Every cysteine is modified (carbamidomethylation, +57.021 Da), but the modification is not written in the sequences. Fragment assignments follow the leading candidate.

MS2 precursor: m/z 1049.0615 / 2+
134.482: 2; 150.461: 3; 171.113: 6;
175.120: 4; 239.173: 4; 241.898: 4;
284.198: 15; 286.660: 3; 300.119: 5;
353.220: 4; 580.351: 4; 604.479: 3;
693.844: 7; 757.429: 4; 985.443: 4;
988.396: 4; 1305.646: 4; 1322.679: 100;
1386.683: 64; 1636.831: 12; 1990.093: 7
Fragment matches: 171.113 b2+ | 175.120 y1+ | 284.198 b3+ | 580.351 b7-H2O+ | 693.844 y11++ | 757.429 y6+ | 1322.679 b13-H2O+ | 1386.683 y11+
Proposed peptide: VALLGGSIPM(+15.99)QQEQQNIVR
ID confidence: 0.90
Other possibilities: -
PTMs: oxidation on M10
Theoretical neutral mass: 2096.1048 Da
Protein: ATP-dependent RNA helicase (LOC113496661, A0A7E5VTV9)
Organism: Trichoplusia ni

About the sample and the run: Species listed for the study: Spodoptera frugiperda and Trichoplusia ni. Sample conditions: strain: High Five; material: cells; extract: tryptic peptides, high pH reversed-phase prefractionated; method: MaxQuant Andromeda peak list, HCD FTMS. Digest: trypsin. The peak lists were processed by MaxQuant, which moves fragments of known charge to their 1+ m/z.